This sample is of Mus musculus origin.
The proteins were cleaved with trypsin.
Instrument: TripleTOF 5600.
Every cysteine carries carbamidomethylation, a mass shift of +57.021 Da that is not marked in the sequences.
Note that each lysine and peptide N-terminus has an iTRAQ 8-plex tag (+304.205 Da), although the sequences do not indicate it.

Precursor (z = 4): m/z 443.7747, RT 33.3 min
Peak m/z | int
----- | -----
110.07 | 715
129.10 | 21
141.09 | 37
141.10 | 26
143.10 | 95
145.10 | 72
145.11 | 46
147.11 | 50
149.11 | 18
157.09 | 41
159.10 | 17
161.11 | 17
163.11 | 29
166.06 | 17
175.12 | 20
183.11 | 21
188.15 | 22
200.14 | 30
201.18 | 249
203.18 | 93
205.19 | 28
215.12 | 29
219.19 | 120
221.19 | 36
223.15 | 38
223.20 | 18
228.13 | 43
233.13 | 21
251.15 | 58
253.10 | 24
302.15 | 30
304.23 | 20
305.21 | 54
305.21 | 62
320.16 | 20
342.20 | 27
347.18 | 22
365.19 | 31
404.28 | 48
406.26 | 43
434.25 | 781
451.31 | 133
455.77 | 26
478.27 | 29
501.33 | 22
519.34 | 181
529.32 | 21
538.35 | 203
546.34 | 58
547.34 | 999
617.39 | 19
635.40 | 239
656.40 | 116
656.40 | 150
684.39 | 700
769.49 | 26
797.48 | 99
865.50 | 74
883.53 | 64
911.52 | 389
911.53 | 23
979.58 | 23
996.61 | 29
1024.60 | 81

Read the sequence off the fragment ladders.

Precursor neutral mass is 1771.070 Da (m/z 443.7747, charge state 4+).

y series, C-terminal residue first, counted from water plus a proton (19.018):
y1 451.31: +432.29 = K(+304.21)
y2 538.35: +87.04 = S
y3 635.40: +97.05 = P
Final y -> MH+: 1136.68 = a gap that this step does not resolve

Start at 1.007 (a proton) and follow the b series from the N-terminus:
b1 434.25: +433.24 = E with the terminal +304.21
b2 547.34: +113.09 = L/I
b3 684.39: +137.05 = H
b4 797.48: +113.09 = L/I
b5 911.52: +114.04 = N
b6 1024.60: +113.08 = L/I

Joining the ladders at b 1024.60 and y 635.40: 113.08 = L/I

Result: ELHINLIPSK, 1771.082 Da (calculated). The steps do not tell L from I, so the letters chosen there are not shown by the ladders.

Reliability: 99%
Assignments: 547.34 [b2] | 434.25 [b1] | 110.07 [imm(H)] | 684.39 [b3] | 911.52 [b5] | 635.40 [y3] | 538.35 [y2] | 519.34 [a2] | 656.40 [a3] | 451.31 [y1] | 797.48 [b4] | 1024.60 [b6] | 883.53 [a5] | 251.15 [int. LH] | 406.26 [a1] | 228.13 [int. IN] | 223.15 [int. LH-CO] | 365.19 [int. HIN] | 200.14 [int. IN-CO] | 996.61 [a6] | 769.49 [a4] | 529.32 [b2-H2O] | 617.39 [y3-H2O]